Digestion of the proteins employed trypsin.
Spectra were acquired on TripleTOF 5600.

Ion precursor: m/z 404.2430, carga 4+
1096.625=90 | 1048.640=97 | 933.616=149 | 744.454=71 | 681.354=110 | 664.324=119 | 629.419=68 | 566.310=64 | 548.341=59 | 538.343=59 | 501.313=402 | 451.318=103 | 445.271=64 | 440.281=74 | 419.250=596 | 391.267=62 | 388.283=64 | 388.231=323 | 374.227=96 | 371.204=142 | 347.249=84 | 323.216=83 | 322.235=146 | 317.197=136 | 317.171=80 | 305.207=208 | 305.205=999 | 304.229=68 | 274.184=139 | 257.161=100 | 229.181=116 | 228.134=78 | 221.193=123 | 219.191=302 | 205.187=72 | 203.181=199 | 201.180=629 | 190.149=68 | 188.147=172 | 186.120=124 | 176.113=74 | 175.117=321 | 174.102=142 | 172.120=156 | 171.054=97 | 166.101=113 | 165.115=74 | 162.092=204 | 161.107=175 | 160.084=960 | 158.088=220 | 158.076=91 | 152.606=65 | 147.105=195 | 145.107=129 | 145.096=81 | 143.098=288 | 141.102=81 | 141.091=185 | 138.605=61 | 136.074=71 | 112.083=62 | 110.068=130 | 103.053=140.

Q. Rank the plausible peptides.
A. (+304.21)-NFDK(+304.21)LNVR (99%)

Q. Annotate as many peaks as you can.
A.
- 419.250: b1
- 501.313: y4
- 388.231: y3
- 175.117: y1
- 933.616: y5
- 371.204: y3-NH3
- 274.184: y2
- 664.324: b3-NH3
- 681.354: b3
- 257.161: y2-NH3
- 1048.640: y6
- 1096.625: b4-NH3
- 391.267: a1

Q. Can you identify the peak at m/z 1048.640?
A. The identity of the m/z 1048.640 peak is y6: the last 6 residues (DKLNVR), charge 1+.

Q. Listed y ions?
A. y1, y2, y3, y4, y5 and y6.